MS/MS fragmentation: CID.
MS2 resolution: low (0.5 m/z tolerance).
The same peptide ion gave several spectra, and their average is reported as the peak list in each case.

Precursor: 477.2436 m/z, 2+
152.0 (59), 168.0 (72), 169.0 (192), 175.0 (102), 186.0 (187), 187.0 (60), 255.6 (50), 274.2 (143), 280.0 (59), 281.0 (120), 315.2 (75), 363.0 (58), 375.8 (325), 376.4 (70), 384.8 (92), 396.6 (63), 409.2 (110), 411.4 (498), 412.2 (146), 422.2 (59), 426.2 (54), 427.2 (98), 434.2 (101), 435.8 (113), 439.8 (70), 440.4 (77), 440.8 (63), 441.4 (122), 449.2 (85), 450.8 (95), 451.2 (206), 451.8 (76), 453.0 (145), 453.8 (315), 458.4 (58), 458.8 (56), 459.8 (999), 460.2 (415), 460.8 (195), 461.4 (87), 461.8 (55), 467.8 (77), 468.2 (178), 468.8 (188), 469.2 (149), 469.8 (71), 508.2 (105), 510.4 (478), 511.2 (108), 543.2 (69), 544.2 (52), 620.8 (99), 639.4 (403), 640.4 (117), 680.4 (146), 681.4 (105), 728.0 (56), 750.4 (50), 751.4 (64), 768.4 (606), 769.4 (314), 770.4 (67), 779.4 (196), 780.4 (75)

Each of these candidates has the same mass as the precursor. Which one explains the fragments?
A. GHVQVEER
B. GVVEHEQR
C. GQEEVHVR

The answer is C, GQEEVHVR. Matched b and y ions: 4 for A, 4 for B and 14 for C.

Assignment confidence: 99%
Peaks accounted for: 169.0 b2-NH3 | 186.0 b2 | 274.2 y2 | 315.2 b3 | 384.8 y6 2+ | 411.4 y3 | 412.2 y3 M+1 | 426.2 b4-H2O | 427.2 b4-NH3 | 468.2 precursor-H2O 2+ | 510.4 y4 | 511.2 y4 M+1 | 543.2 b5 | 639.4 y5 | 640.4 y5 M+1 | 680.4 b6 | 750.4 y6-H2O | 768.4 y6 | 769.4 y6 M+1 | 779.4 b7 | 780.4 b7 M+1